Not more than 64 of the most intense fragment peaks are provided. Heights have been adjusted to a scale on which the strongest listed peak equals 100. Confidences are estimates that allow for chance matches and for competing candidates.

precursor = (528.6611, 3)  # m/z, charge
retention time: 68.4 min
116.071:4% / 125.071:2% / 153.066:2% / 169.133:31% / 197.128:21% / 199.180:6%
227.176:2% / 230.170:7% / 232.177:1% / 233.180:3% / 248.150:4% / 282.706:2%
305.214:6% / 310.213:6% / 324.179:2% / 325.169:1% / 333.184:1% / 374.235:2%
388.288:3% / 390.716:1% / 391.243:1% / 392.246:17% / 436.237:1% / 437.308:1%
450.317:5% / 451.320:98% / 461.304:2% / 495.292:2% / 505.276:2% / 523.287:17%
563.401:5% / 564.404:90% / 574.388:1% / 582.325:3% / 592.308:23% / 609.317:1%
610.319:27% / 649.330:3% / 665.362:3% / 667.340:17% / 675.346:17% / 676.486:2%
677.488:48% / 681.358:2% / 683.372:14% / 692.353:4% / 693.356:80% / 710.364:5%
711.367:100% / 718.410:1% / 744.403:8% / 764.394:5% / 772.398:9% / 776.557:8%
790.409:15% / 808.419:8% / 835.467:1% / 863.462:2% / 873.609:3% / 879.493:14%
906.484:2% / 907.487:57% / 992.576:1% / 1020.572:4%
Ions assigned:
169.133  int PV-28
197.128  int PV
199.180  int IL-28
227.176  int IL
282.706  y2(2+)
305.214  tag ion
310.213  int PVI
392.246  b1
437.308  y5(2+)
451.320  y1
495.292  a2
505.276  b2-18
523.287  b2
564.404  y2
582.325  a3
592.308  b3-18
610.319  b3
677.488  y3
683.372  a4
693.356  b4-18
711.367  b4
776.557  y4
790.409  b5-18
808.419  b5
873.609  y5
879.493  a6
907.487  b6
992.576  a7
1020.572  b7
Rank 1: (+304.21)-SMSTPVILK(+304.21), secure, 99%
PTMs: a TMTpro tag on the N-terminus and a TMTpro tag on K9 | Chemical formula: C59[13C]14H128N12[15N]4O19S | Monoisotopic mass: 1582.9613 Da | Share of listed intensity explained: 85% | Backbone bonds with an ion: 8 of 8 | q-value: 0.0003 | Order not shown by the fragments: none

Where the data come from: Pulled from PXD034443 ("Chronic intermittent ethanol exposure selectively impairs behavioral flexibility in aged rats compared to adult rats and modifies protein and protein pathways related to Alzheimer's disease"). Sample species: Rattus norvegicus. Recorded for this sample: material: hippocampus; time: young adult (8 weeks old at start); tmt mix: ethanol gavage and water gavage rats; fraction: 15. Protease for the digest: trypsin. The experiment used Q Exactive HF as its mass spectrometer.